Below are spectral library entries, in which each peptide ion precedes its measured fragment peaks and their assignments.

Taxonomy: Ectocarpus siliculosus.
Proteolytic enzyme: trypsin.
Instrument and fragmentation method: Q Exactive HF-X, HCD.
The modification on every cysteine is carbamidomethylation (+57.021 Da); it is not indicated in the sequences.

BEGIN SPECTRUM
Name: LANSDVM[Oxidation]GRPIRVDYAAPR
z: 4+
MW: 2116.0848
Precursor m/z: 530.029
       mz INTENSITY Annotation
-----------------------------
  147.113        59
  157.134       451        a2
  159.092        93
  175.119       184        y1
  183.149        70
  185.129       241        b2
  192.999        48
  202.083        50
  211.144        70
  215.858        71
  255.144        76     y2-17
  303.213        47
  307.709        71
  388.232        54
  417.237        58
  449.261        50
  481.259       127
  486.203       108
  501.320        60
  512.195        84
  518.296       194
  519.292        53
  523.947        66
  539.628       143     y14^3
  577.309       240        y5
  577.971        96     y15^3
  579.324       109     y10^2
  585.648       176
  588.245        49
  606.979       179     y16^3
  607.315       227 y16^3 M+1
  617.655        53
  617.988       137
  623.663       999
  627.320        60
  630.358        55
  638.991        79
  639.323       180
  640.315        55
  641.664       124
  644.995       783     y17^3
  646.842        83
  647.341       850
  648.669        81
  651.339        49
  663.002       143
  668.674       701     y18^3
  677.375        83  y12-17^2
  678.350        49
  678.835        69
  682.353        55
  702.432       143
  718.892        95
  745.400        59
  750.886        57  y13-17^2
  754.356        51
  759.397        86     y13^2
  769.432        63
  772.361        70
  815.504        53
  848.406        71
  856.446        50
  873.438        63
  913.472        54
END SPECTRUM
Chance of being right: 99%

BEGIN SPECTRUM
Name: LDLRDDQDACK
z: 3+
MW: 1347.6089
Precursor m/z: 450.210
       mz INTENSITY Annotation
-----------------------------
  101.072        92 immonium Q
  102.055       118
  103.022       177
  110.072       458
  120.081       591
  121.032       184
  129.103       999     y1-18
  130.087       218     y1-17
  131.081       172
  132.102       249
  133.043       177 immonium C(cam)
  134.993       155
  136.076       450
  143.118        89
  147.113       400        y1
  153.004        90
  157.134       158
  159.077       135
  170.060        93
  175.120       579
  177.069       138
  183.113       153
  201.123       251        a2
  205.065       179
  210.025       105
  219.150       113
  228.098        90
  228.135        88
  229.118        90        b2
  246.145       272
  247.111       729      y4^2
  251.151        94
  258.146        92
  262.086       119
  267.111       109
  275.107       383
  283.145       222
  306.160       116
  307.143       174        y2
  314.010        99
  319.108       130
  349.156        92
  362.027       126
  363.026       125
  378.181       181        y3
  392.230       277
  413.216       347
  432.256       211
  487.296       121
  517.305       100
  526.301       277
  548.317       136
  560.757       549      y9^2
  605.369       173
  609.759       121  y10-17^2
  615.275       128
  618.268       565     y10^2
  625.368       611
  640.276       134
  669.400       105
  743.332       128
  786.383       661
  858.358       134
  929.386        96
END SPECTRUM
Chance of being right: 99%